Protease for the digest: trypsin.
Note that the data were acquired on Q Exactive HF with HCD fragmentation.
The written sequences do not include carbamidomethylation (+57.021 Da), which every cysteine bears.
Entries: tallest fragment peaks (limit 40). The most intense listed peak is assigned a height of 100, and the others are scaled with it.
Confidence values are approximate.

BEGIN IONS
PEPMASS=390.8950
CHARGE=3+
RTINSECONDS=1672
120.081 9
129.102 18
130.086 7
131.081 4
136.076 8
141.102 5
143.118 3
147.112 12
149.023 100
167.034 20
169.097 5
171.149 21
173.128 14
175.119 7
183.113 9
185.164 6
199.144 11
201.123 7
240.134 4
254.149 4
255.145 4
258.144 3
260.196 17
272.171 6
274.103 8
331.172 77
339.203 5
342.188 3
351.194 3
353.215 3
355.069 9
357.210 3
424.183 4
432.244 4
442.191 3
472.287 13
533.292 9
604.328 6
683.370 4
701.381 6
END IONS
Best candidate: VVISAPATGDLK, probability 99%
Mods: none
Monoisotopic mass: 1169.6656 Da
Precursor error: -2.1 ppm
Explained intensity: 31%
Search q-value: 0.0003
Neutral mass: 1169.663 Da
Order not fixed by the main ion series: I3-A5, G9-D10
Fragment ions: 129.10 y1-H2O+; 130.09 y1-NH3+; 147.11 y1+; 171.15 a2+; 199.14 b2+; 240.13 int APA; 258.14 y5-H2O++; 260.20 y2+; 274.10 int TGD; 342.19 y7-H2O++; 351.19 y7++; 357.21 y3-H2O+; 432.24 y4+; 442.19 int PATGD; 533.29 y5+; 604.33 y6+; 683.37 y7-H2O+; 701.38 y7+